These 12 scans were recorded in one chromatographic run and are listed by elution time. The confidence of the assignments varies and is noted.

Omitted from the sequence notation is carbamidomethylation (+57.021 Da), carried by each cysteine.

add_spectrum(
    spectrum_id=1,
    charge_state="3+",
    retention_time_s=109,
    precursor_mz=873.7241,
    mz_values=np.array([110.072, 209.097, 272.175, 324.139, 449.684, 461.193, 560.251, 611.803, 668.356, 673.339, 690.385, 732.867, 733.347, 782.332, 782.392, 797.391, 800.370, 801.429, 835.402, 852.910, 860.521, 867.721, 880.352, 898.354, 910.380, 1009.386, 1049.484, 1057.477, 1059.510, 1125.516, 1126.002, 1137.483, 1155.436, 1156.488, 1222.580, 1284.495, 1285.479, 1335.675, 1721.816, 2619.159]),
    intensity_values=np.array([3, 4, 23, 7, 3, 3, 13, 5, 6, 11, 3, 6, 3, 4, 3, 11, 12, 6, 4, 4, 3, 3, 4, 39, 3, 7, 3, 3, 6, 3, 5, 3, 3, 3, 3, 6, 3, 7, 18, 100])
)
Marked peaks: y2 +PR (272.175) | y7 (898.354) | y7++ (449.684) | y9 +EQ (1155.436) | y10 +E (1284.495) | b4 (461.193) | b5 +V (560.251) | b6 +L (673.339) | b7 +K (801.429) | b9 +EE (1059.510) | b10 +Y (1222.580) | b10++ (611.803) | b11 +L (1335.675) | b12++ +E (732.867) | b13++ +E (797.391) | b14 +Q (1721.816) | y7-H3PO4 (800.370) | y7-H2O (880.352) | y8-NH3 (1009.386) | y9-H3PO4 (1057.477) | b14-NH3++ (852.910) | b19-H3PO4++ (1125.516) | precursor-H2O+++ (867.721) | precursor (2619.159) | immonium H (110.072)
Candidates:
  HADHVLKEEYLEEQPTCST(+79.97)PR (prob. 80%)
  HADHVLKEEYLEEQPTCS(+79.97)TPR (prob. 15%)
  HADHVLKEEYLEEQPT(+79.97)CSTPR (prob. 5%)
Same sequence; the site is what is uncertain.

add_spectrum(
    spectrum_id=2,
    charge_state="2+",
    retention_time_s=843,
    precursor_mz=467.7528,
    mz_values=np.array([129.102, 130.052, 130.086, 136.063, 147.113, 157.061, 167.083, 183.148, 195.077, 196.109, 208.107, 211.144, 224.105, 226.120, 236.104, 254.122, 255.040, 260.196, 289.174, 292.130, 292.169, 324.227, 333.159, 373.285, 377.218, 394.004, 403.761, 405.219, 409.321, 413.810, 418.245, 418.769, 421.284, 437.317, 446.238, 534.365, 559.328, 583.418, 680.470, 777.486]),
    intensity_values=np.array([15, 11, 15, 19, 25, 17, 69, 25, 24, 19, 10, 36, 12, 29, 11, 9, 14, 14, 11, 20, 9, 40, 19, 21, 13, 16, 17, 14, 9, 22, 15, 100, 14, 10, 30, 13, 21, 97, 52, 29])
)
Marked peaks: y1 +K (147.113) | y2 +L (260.196) | y3 +I (373.285) | y5 +PI (583.418) | y6 +P (680.470) | b2 +SS(+79.97) (255.040) | y1-H2O (129.102) | y1-NH3 (130.086) | b2-H3PO4 (157.061) | precursor-H3PO4++ (418.769) | int(PII) (324.227) | int(PPII) (421.284) | int(PPIIL) (534.365)
Candidates:
  SS(+79.97)PPIILK (prob. 80%)
  S(+79.97)SPPIILK (prob. 15%)
Same sequence; the site is what is uncertain.

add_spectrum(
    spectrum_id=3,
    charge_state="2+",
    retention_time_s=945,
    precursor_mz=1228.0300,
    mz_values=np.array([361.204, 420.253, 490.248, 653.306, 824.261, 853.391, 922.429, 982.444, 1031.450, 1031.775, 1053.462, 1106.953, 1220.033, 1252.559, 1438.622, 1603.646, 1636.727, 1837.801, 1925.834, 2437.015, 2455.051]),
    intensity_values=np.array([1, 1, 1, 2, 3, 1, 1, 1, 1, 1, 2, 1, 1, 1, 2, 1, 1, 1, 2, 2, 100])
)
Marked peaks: y3 +DVK (361.204) | y4 +E (490.248) | y5 +Y (653.306) | y7 +AE (853.391) | y8 +E (982.444) | y9 +A (1053.462) | y11 +QA (1252.559) | y13 +GE (1438.622) | y15 +PT (1636.727) | y18 +GSG (1837.801) | y23++ (1106.953)
Candidates:
  NQSGGSSGSGPTGEQAAEAEYEDVK (prob. 90%)
Share of listed intensity explained: 12%

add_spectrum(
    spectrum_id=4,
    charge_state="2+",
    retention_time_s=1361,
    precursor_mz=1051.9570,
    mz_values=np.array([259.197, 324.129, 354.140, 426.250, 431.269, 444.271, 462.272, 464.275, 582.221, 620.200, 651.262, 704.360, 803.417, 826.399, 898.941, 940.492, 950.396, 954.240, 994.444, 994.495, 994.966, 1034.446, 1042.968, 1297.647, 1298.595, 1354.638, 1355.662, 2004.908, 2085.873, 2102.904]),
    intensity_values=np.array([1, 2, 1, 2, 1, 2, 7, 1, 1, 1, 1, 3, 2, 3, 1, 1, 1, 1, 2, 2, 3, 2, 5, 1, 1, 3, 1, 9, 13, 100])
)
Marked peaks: y4 (431.269) | y7 +SGE (704.360) | y8 +V (803.417) | y9 +H (940.492) | y12 +ELD (1297.647) | y13 +G (1354.638) | y16++ +PAE (826.399) | b6 (620.200) | b4-H3PO4 (354.140) | b7-H3PO4 (651.262) | precursor-H2O++ (1042.968) | precursor (2102.904)
Candidates:
  (+42.01)-GANS(+79.97)PAEGELDHVSGENAVK (prob. 90%)
Share of listed intensity explained: 70%

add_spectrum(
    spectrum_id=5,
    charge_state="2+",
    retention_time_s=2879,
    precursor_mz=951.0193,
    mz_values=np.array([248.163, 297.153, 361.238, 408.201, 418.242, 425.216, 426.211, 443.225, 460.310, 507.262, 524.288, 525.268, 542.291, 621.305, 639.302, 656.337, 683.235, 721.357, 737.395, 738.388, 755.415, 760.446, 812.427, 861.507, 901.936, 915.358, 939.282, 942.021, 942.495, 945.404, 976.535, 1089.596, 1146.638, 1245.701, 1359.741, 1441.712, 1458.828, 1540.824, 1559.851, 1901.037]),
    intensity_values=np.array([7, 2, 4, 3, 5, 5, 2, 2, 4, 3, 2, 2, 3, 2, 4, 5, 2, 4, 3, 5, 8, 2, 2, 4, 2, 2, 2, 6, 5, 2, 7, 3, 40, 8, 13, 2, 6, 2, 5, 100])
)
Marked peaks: y2 +TK (248.163) | y3 +I (361.238) | y4 +V (460.310) | y7 +SNV (760.446) | y8 +T (861.507) | y9 +D (976.535) | y10 +I (1089.596) | y11 +G (1146.638) | y12 +V (1245.701) | y13 +N (1359.741) | y14 +V (1458.828) | y15 +T (1559.851) | b5 (443.225) | b6 +V (542.291) | b7 +N (656.337) | b8 +V (755.415) | b9 +G (812.427) | b15 (1441.712) | b16 +V (1540.824) | b5-H2O (425.216) | b6-H2O (524.288) | b6-NH3 (525.268) | b7-NH3 (639.302) | b8-H2O (737.395) | b8-NH3 (738.388) | precursor-H2O++ (942.021) | precursor-NH3++ (942.495) | precursor (1901.037)
Candidates:
  VNGATVNVGIDTSNVVITK (prob. 99%)
Share of listed intensity explained: 89%

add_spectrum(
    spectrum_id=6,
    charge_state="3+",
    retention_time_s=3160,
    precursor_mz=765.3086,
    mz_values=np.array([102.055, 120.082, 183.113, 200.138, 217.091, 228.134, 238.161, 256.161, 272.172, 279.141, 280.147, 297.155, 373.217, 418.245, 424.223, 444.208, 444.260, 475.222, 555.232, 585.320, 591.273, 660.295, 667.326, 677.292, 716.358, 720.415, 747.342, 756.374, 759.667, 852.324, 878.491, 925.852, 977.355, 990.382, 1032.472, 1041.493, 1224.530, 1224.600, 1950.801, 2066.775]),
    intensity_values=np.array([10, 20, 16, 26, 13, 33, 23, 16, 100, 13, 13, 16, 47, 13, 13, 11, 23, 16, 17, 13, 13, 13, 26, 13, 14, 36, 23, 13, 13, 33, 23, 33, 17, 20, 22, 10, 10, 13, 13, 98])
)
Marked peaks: y2 +PR (272.172) | y15++ (852.324) | y16++ +F (925.852) | y17++ +E (990.382) | y18 +S (2066.775) | b2 +NL (228.134) | b4 +SE (444.208) | b5 +F (591.273) | y12-H3PO4 (1224.530) | b3-H2O (297.155) | b6-H2O (660.295) | a2 (200.138) | immonium E (102.055) | immonium F (120.082)
Candidates:
  NLSEFSM(+15.99)FTEDGGEGHST(+79.97)PR (prob. 60%)
  NLSEFSM(+15.99)FTEDGGEGHS(+79.97)TPR (prob. 20%)
  NLSEFSM(+15.99)FT(+79.97)EDGGEGHSTPR (prob. 5%)
Same sequence; the site is what is uncertain.

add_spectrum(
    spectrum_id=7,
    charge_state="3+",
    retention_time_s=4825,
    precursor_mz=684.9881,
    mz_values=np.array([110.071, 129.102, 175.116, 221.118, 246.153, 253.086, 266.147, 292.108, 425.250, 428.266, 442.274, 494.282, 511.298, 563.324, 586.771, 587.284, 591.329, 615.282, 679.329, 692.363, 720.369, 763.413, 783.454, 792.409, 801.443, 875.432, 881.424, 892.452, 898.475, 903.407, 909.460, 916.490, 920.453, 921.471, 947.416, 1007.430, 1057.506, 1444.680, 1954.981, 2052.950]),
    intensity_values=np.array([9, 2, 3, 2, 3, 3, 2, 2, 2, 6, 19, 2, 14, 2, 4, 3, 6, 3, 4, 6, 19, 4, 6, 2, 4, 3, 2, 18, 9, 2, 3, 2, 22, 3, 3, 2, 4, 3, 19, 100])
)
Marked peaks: y1 +R (175.116) | y2 +A (246.153) | y4 +PV (442.274) | y8 (881.424) | b4 (428.266) | b5 +Y (591.329) | b6 +E (720.369) | b8 +AE (920.453) | b9 +H (1057.506) | b10++ +D (586.771) | b11++ +G (615.282) | b13 +SK (1444.680) | y4-NH3 (425.250) | y5-H3PO4 (511.298) | y8-H3PO4 (783.454) | y9-H3PO4 (898.475) | b8-NH3 (903.407) | a8 (892.452) | precursor (2052.950) | immonium H (110.071)
Candidates:
  RASLYEAEHDGSKS(+79.97)PVAR (prob. 98%)
Share of listed intensity explained: 77%

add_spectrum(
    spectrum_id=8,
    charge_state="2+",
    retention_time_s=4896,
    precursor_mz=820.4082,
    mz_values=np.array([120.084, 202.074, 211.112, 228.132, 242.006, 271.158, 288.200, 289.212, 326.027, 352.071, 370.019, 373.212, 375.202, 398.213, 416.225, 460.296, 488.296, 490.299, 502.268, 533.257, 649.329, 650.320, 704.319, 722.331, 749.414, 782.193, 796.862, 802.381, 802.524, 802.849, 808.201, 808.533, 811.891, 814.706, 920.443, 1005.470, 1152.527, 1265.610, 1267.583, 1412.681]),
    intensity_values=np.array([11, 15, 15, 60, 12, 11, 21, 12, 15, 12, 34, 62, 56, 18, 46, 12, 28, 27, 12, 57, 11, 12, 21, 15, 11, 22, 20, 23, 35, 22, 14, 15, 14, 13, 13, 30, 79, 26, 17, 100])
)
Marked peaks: y3 +PEK (373.212) | y5 +FE (649.329) | y8 +NNQ (1005.470) | y9 +F (1152.527) | y10 +I (1265.610) | y11 +F (1412.681) | b2 +VQ (228.132) | b3 +F (375.202) | b4 +I (488.296) | b2-NH3 (211.112) | precursor-NH3++ (811.891)
Candidates:
  VQFIFNNQFEPEK (prob. 99%)
Share of listed intensity explained: 46%

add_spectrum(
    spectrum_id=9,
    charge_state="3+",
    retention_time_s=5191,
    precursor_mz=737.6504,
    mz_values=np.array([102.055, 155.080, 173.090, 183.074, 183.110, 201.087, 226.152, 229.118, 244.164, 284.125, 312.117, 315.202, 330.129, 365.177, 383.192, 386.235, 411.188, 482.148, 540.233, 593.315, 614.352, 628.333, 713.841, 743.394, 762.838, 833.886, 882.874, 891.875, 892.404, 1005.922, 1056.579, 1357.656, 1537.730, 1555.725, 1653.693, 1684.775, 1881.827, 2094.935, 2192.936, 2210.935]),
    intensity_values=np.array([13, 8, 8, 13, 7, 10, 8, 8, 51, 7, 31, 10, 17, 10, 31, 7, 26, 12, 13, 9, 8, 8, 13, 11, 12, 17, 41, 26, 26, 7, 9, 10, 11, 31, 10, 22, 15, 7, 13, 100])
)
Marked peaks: y2 +PK (244.164) | y3 +A (315.202) | y4 +A (386.235) | y6 +EV (614.352) | y7 +E (743.394) | y10 +GQK (1056.579) | y11++ +E (593.315) | y13 +GD (1357.656) | y14++ +S(+79.97) (762.838) | y15 +E (1653.693) | y16++ +E (891.875) | y17 +V (1881.827) | y18++ +E (1005.922) | b2 +EA (201.087) | b3 +E (330.129) | y14-H3PO4++ (713.841) | y15-H3PO4 (1555.725) | y16-H3PO4 (1684.775) | y16-H2O++ (882.874) | y17-H3PO4++ (892.404) | b2-H2O (183.074) | b3-H2O (312.117) | b4-H2O (411.188) | b5-H2O (540.233) | a1 (102.055) | a2 (173.090) | precursor (2210.935) | int(EV) (229.118)
Candidates:
  EAEVEES(+79.97)GDEGQKEEVAAPK (prob. 99%)
Share of listed intensity explained: 80%

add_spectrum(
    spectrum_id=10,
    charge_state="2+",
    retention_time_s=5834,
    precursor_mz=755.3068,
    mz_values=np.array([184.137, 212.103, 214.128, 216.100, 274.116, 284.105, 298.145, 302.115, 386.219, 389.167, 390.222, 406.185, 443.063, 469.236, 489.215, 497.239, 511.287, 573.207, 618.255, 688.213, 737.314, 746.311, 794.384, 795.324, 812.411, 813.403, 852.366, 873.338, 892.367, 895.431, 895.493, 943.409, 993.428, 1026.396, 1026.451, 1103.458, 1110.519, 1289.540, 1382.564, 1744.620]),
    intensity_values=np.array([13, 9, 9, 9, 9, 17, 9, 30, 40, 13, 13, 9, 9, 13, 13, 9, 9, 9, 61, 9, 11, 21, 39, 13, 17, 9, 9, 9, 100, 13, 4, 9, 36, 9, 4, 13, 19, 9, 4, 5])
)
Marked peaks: y4 (386.219) | y8 (795.324) | y9 +P (892.367) | y10 +T (993.428) | b2 +DW (302.115) | b5 +SQT (618.255) | b9 (943.409) | y8-H2O++ (389.167) | y9-H3PO4 (794.384) | y10-H3PO4 (895.431) | y11-H2O (1103.458) | y12-H3PO4 (1110.519) | b2-H2O (284.105) | b10-H3PO4 (1026.451) | a2 (274.116) | precursor-H2O++ (746.311) | int(SQ) (216.100)
Candidates:
  DWSQTPNGGT(+79.97)PGGR (prob. 85%)
Share of listed intensity explained: 68%

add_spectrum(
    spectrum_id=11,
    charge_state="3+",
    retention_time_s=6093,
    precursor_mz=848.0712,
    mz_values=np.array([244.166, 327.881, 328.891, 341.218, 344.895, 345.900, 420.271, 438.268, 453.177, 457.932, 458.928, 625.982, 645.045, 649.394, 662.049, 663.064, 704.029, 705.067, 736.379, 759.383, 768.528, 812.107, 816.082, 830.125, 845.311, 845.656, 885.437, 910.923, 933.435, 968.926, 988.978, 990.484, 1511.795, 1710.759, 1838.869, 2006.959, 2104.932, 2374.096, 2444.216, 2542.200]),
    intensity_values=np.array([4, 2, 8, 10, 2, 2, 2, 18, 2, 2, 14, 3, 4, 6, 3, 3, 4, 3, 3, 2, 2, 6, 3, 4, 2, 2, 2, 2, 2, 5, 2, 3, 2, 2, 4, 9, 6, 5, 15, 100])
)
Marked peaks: y2 +PK (244.166) | y3 +P (341.218) | y4 +P (438.268) | y14 (1511.795) | y21 (2374.096) | b15 (1710.759) | b17++ +PE (968.926) | b19 +PA (2104.932) | b9-H3PO4 (933.435) | b17-H3PO4 (1838.869) | b19-H3PO4 (2006.959) | precursor (2542.200)
Candidates:
  APSPERS(+79.97)PEPERAPEPEPAPPPK (prob. 45%)
  APS(+79.97)PERSPEPERAPEPEPAPPPK (prob. 40%)
Same sequence; the site is what is uncertain.

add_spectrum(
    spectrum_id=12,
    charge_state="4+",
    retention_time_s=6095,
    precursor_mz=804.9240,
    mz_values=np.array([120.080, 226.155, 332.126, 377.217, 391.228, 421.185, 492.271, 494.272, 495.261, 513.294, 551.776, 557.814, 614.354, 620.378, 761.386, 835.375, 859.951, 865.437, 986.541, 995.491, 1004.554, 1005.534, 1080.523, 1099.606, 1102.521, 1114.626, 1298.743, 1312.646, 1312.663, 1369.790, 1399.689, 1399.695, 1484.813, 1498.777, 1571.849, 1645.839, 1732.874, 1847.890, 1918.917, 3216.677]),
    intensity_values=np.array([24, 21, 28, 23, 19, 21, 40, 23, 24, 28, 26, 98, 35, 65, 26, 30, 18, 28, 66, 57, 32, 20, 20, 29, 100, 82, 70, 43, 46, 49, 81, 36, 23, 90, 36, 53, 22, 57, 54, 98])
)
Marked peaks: y7 (835.375) | y10 +PGI (1102.521) | y10++ (551.776) | y12 +PL (1312.663) | y13 +S (1399.695) | y14 +V (1498.777) | y15 +F (1645.839) | y16 +S (1732.874) | y17 +D (1847.890) | y18 +A (1918.917) | y19++ +A (995.491) | b2 +KP (226.155) | b6 (620.378) | b11 (1114.626) | b11++ (557.814) | b12++ +I (614.354) | b13 +A (1298.743) | b14 +A (1369.790) | b15 +D (1484.813) | b16 +S (1571.849) | b17++ +F (859.951) | y5-H3PO4 (513.294) | y10-H3PO4 (1004.554) | precursor (3216.677) | immonium F (120.080)
Candidates:
  KPPPVTPPTQAIAADSFVSPLPGIHSISS(+79.97)PK (prob. 60%)
  KPPPVTPPTQAIAADSFVSPLPGIHSIS(+79.97)SPK (prob. 20%)
  KPPPVTPPTQAIAADSFVSPLPGIHS(+79.97)ISSPK (prob. 5%)
Same sequence; the site is what is uncertain.

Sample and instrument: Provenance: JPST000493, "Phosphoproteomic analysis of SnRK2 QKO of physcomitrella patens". Phosphopeptide analysis by LC-MS/MS on a TripleTOF 5600; identification with Mascot and label-free quantification with Skyline. Conditions of this sample: organism: Physcomitrella patens. The digesting enzyme was trypsin. Mass spectrometer used: TripleTOF 5600.